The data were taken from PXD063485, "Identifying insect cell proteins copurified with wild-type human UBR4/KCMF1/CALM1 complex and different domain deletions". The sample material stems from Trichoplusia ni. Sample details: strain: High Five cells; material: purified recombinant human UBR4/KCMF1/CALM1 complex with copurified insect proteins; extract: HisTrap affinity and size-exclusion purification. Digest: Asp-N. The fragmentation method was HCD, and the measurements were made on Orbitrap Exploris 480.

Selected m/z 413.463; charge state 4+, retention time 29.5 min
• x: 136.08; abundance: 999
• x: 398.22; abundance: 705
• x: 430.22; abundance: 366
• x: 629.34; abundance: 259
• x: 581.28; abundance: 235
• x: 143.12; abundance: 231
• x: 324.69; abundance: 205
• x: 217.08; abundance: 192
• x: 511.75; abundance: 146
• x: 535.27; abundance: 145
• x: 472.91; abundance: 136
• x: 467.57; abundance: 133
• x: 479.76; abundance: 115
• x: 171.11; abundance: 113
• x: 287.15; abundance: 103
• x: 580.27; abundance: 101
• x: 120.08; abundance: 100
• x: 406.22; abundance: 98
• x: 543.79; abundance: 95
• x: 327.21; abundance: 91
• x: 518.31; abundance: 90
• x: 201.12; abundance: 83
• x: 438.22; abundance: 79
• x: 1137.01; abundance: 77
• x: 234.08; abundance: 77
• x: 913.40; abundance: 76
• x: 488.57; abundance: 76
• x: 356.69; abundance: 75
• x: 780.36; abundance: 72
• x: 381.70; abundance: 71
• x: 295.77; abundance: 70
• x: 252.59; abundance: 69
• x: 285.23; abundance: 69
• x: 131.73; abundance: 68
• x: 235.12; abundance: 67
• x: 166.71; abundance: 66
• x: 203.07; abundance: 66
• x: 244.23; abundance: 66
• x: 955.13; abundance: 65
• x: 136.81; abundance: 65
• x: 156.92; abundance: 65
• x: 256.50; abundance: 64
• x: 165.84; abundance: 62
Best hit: GLRSSQYPHRM[+15.9949]RF
Posterior probability: 0.98
Other contenders: none close
Modified residues: oxidation on M11; Cleavages seen: 6 of 12; From protein: Large ribosomal subunit protein eL6 (LOC113503104, A0A7E5WJ27); Protein positions: 260-272; Neutral mass: 1649.823 Da; Termini: one end was not made by the enzyme
Marked peaks:
• x: 136.08; abundance: 999; id: imm(Y)
• x: 398.22; abundance: 705; id: y6-CH4SO++
• x: 430.22; abundance: 366; id: y6++
• x: 629.34; abundance: 259; id: b6
• x: 581.28; abundance: 235; id: ?
• x: 143.12; abundance: 231; id: a2
• x: 324.69; abundance: 205; id: ?
• x: 217.08; abundance: 192; id: ?
• x: 511.75; abundance: 146; id: y7++
• x: 535.27; abundance: 145; id: ?
• x: 472.91; abundance: 136; id: ?
• x: 467.57; abundance: 133; id: ?
• x: 479.76; abundance: 115; id: y7-CH4SO++
• x: 171.11; abundance: 113; id: b2
• x: 287.15; abundance: 103; id: y6+++
• x: 580.27; abundance: 101; id: ?
• x: 120.08; abundance: 100; id: imm(F)
• x: 406.22; abundance: 98; id: ?
• x: 543.79; abundance: 95; id: ?
• x: 327.21; abundance: 91; id: b3
• x: 518.31; abundance: 90; id: ?
• x: 201.12; abundance: 83; id: ?
• x: 438.22; abundance: 79; id: ?
• x: 1137.01; abundance: 77; id: ?
• x: 234.08; abundance: 77; id: ?
• x: 913.40; abundance: 76; id: ?
• x: 488.57; abundance: 76; id: ?
• x: 356.69; abundance: 75; id: ?
• x: 780.36; abundance: 72; id: ?
• x: 381.70; abundance: 71; id: y5++
• x: 295.77; abundance: 70; id: ?
• x: 252.59; abundance: 69; id: ?
• x: 285.23; abundance: 69; id: ?
• x: 131.73; abundance: 68; id: ?
• x: 235.12; abundance: 67; id: y3++
• x: 166.71; abundance: 66; id: ?
• x: 203.07; abundance: 66; id: ?
• x: 244.23; abundance: 66; id: ?
• x: 955.13; abundance: 65; id: ?
• x: 136.81; abundance: 65; id: ?
• x: 156.92; abundance: 65; id: ?
• x: 256.50; abundance: 64; id: ?
• x: 165.84; abundance: 62; id: ?